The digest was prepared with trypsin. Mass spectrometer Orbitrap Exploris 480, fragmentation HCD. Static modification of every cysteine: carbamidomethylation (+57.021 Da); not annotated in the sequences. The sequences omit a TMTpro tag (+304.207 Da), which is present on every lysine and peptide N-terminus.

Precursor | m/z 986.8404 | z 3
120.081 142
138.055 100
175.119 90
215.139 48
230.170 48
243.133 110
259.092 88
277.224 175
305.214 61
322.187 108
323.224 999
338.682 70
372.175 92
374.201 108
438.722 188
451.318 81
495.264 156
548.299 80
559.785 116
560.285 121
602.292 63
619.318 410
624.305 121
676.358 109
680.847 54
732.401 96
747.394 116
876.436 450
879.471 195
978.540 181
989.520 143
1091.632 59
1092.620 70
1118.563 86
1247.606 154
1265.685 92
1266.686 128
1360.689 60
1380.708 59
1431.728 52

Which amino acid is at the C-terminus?
That is arginine (R).

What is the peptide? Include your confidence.
GADQAELEEIAFDSSLVFIPAEFR (0.99)

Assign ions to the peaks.
b6 = 876.436, y5 = 619.318, y7 = 879.471, y8 = 978.540, b9 = 1247.606, b7 = 989.520, F immonium = 120.081, y11 13C = 1266.686, b5 = 747.394, internal EL = 243.133, b4 = 676.358, y2 = 322.187, y6 = 732.401, internal ELE = 372.175, y11 = 1265.685, y1 = 175.119, internal EE = 259.092, b8 = 1118.563, b3 = 548.299, y5-NH3 = 602.292, whole tag = 305.214, b10 = 1360.689, y9 = 1091.632, y12 = 1380.708, b11 = 1431.728, internal EL-CO = 215.139

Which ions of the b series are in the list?
b3, b4, b5, b6, b7, b8, b9, b10 and b11.